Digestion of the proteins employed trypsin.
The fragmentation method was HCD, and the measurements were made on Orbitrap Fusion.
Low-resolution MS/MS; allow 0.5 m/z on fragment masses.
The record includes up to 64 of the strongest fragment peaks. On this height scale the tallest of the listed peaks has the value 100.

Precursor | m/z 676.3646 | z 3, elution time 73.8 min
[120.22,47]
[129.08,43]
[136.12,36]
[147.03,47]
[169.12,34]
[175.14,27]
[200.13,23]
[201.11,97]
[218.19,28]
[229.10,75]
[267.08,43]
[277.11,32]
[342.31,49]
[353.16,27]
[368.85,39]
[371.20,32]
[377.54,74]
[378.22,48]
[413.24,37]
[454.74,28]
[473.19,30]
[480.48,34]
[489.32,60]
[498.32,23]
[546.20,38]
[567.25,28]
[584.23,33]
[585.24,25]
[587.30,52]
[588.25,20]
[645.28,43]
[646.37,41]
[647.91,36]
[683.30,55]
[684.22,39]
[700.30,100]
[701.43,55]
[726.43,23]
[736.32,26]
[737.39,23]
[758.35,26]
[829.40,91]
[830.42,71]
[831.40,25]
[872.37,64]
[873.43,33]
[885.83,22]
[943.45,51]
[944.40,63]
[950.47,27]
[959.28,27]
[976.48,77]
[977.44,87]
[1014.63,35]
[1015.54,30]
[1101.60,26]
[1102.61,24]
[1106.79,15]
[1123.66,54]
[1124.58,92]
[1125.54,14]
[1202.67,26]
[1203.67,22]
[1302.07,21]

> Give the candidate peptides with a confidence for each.
QTSAPVVAATSAANLVEQAAK
ID confidence: confident

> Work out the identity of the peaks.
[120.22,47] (?)
[129.08,43] (y1-H2O)
[136.12,36] (?)
[147.03,47] (y1)
[169.12,34] (?)
[175.14,27] (?)
[200.13,23] (y2-H2O or y4-H2O^2)
[201.11,97] (?)
[218.19,28] (y2)
[229.10,75] (?)
[267.08,43] (?)
[277.11,32] (?)
[342.31,49] (?)
[353.16,27] (?)
[368.85,39] (?)
[371.20,32] (?)
[377.54,74] (?)
[378.22,48] (?)
[413.24,37] (?)
[454.74,28] (b10-H2O^2)
[473.19,30] (?)
[480.48,34] (?)
[489.32,60] (?)
[498.32,23] (b11-H2O^2)
[546.20,38] (y5)
[567.25,28] (b6-NH3)
[584.23,33] (b6)
[585.24,25] (?)
[587.30,52] (?)
[588.25,20] (?)
[645.28,43] (y6)
[646.37,41] (?)
[647.91,36] (?)
[683.30,55] (b7)
[684.22,39] (?)
[700.30,100] (?)
[701.43,55] (?)
[726.43,23] (a8)
[736.32,26] (b8-H2O)
[737.39,23] (?)
[758.35,26] (y7)
[829.40,91] (?)
[830.42,71] (?)
[831.40,25] (?)
[872.37,64] (y8)
[873.43,33] (y8 isotope)
[885.83,22] (?)
[943.45,51] (y9)
[944.40,63] (?)
[950.47,27] (y20^2)
[959.28,27] (?)
[976.48,77] (?)
[977.44,87] (?)
[1014.63,35] (y10)
[1015.54,30] (?)
[1101.60,26] (y11)
[1102.61,24] (?)
[1106.79,15] (?)
[1123.66,54] (?)
[1124.58,92] (?)
[1125.54,14] (?)
[1202.67,26] (y12)
[1203.67,22] (y12 isotope)
[1302.07,21] (?)

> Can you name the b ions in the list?
b6 and b7.

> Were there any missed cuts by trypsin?
None were missed.